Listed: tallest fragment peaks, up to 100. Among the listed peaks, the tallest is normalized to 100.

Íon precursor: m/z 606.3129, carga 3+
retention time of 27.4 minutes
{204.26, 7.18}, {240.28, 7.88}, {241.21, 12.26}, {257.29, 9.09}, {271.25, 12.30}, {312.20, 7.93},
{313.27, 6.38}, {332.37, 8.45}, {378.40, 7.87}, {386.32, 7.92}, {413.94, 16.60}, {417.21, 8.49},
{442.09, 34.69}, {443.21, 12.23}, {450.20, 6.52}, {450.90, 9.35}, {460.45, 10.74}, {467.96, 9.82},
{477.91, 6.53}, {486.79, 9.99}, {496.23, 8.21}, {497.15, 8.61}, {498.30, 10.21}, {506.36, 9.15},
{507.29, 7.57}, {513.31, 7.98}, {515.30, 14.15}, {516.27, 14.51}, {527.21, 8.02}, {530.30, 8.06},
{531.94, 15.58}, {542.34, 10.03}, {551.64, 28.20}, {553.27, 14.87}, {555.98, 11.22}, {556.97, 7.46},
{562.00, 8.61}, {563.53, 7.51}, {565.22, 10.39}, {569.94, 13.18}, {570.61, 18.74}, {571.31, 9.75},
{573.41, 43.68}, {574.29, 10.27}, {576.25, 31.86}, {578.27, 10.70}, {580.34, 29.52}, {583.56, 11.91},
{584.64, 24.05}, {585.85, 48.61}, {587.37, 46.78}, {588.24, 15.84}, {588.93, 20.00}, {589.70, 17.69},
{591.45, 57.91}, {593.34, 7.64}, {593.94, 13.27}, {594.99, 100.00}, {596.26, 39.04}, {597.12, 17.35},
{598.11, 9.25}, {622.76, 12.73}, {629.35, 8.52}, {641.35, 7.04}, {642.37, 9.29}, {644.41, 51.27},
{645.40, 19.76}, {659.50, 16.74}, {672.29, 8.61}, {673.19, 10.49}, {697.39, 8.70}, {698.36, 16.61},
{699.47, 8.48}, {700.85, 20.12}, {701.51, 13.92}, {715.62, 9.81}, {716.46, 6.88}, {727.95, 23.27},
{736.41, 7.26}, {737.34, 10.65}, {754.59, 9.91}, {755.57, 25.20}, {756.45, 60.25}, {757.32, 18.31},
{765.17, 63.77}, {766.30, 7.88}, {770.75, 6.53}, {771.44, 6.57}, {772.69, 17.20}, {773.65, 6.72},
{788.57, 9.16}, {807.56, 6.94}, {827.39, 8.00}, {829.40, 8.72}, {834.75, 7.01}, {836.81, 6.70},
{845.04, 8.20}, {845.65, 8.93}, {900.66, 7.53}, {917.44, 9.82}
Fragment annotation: none
Top candidate: unknown
Observed mass: 1815.917 Da

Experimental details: The sample derives from Mus musculus. Enzymatic digestion was performed using trypsin. Instrument: LTQ Orbitrap Elite; fragmentation: CID. MS2 resolution: low (0.5 m/z tolerance).